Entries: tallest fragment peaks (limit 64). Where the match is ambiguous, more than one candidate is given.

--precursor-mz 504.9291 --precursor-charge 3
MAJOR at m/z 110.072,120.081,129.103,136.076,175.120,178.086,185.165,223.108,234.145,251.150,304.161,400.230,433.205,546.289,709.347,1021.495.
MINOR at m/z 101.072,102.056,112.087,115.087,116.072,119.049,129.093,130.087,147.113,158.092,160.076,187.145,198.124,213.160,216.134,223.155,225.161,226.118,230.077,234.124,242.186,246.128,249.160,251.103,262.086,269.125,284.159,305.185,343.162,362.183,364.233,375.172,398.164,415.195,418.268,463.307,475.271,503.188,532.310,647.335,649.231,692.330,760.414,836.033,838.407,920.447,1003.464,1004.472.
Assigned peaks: 147.113 = y1 +K; 234.145 = y2 +S; 305.185 = y3 +A; 418.268 = y4 +L; 532.310 = y5 +N; 647.335 = y6 +D; 760.414 = y7 +L; 920.447 = y8 +C[+57.0215]; 1021.495 = y9 +T; 251.103 = b2 +SY; 129.103 = y1-H2O; 130.087 = y1-NH3; 216.134 = y2-H2O; 1004.472 = y9-NH3; 223.108 = a2; 343.162 = int LDN; 375.172 = int TC[+57.0215]L; 136.076 = immonium Y
Ranking: {"SYIKTC[+57.0215]LDNLASK": 0.99}
Chemical formula: C65H109N17O22S | Theoretical neutral mass: 1511.7654 Da | Precursor mass error: +0.1 ppm | Matched intensity: 52% | Bond coverage: 10 of 12 | Protein: Ras GTPase-activating-like protein IQGAP1 (IQGAP1, P46940) | Residues: 1529-1541 | Observed mass: 1511.765 Da | Stretches of unproven order: S1-Y2, I3-K4

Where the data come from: The sample material stems from Homo sapiens. Experimental condition: material: peripheral blood mononuclear cells; treatment: untreated control; extract: cytoplasmic proteins; method: LC-MS/MS, Q Exactive. Digestion of the proteins employed trypsin. How were the ions fragmented? By HCD.